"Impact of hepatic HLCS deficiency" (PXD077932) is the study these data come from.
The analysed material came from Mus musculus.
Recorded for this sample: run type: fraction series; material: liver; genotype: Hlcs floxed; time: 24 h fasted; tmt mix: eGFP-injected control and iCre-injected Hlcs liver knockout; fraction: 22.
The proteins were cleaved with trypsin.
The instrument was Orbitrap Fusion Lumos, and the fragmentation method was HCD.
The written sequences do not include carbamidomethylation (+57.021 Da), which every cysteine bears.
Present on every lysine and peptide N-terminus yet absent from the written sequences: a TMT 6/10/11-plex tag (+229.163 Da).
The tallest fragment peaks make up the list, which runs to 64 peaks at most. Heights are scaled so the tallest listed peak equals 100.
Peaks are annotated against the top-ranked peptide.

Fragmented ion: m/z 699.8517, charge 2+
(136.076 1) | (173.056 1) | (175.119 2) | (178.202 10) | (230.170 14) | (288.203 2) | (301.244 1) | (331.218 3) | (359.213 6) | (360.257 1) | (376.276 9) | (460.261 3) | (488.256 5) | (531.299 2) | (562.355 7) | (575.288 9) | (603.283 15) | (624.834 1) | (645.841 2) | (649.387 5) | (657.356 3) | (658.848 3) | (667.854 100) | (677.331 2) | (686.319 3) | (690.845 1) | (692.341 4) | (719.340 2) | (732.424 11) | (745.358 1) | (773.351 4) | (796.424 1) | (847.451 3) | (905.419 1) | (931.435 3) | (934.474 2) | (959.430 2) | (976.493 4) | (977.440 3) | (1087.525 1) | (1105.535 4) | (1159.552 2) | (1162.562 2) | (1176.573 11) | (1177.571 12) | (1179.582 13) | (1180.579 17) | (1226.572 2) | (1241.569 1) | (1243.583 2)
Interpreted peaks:
intact tag: 230.170
a1: 331.218
b1: 359.213
y1: 376.276
a2: 460.261
b2: 488.256
y2: 562.355
a3: 575.288
b3: 603.283
y3: 649.387
precursor-CH4SO(2+): 667.854
b4-CH4SO: 686.319
precursor-H2O(2+): 690.845
y4-CH4SO: 732.424
b5-CH4SO: 773.351
y4: 796.424
y5-CH4SO: 847.451
b6-CH4SO: 959.430
y6-CH4SO: 976.493
Candidate: EEDM(ox)SWK
Estimated probability: 0.99
Close rivals: nothing close
Precursor mass error: -1.0 ppm; Cleavages seen: 6 of 6; Protein match: BRISC and BRCA1-A complex member 1 (Babam1, Q3UI43); Protein's organism: Mus musculus; Measured neutral mass: 1397.689 Da